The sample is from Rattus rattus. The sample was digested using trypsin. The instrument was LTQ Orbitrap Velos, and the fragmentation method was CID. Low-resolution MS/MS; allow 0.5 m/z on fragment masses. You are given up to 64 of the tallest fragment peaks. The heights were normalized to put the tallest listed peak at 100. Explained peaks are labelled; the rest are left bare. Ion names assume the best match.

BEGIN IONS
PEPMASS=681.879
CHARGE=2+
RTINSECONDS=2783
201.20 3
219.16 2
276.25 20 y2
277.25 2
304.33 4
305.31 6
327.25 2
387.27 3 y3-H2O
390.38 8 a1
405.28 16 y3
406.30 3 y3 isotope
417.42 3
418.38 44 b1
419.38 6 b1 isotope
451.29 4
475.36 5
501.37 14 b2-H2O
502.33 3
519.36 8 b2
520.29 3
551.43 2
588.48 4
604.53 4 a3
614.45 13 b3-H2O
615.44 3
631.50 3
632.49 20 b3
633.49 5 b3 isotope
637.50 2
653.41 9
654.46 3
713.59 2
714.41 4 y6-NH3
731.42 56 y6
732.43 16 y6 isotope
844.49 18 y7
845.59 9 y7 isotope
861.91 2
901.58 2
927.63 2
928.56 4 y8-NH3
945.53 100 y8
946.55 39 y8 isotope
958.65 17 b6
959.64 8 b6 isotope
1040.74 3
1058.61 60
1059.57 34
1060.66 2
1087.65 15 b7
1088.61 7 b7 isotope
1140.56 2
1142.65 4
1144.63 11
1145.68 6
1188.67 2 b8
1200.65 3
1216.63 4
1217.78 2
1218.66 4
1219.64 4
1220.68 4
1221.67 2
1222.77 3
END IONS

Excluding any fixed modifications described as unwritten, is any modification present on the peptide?
Reportable modification: yes; an iTRAQ 8-plex tag on the N-terminus.

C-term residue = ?
Arginine, written R.

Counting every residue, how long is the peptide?
9 residues.

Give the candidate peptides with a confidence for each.
[iTRAQ8plex]-ITLPNDETR
Estimated confidence: near certain

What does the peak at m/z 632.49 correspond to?
The annotation at m/z 632.49 is b3, which stands for the first 3 residues (ITL), charge 1+.

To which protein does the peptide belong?
Ubiquitin conjugation factor E4 (Ube4b, A0A8I6GAW9, Rattus norvegicus), residues 804 to 812; the same sequence is also encoded elsewhere (other genes: 1).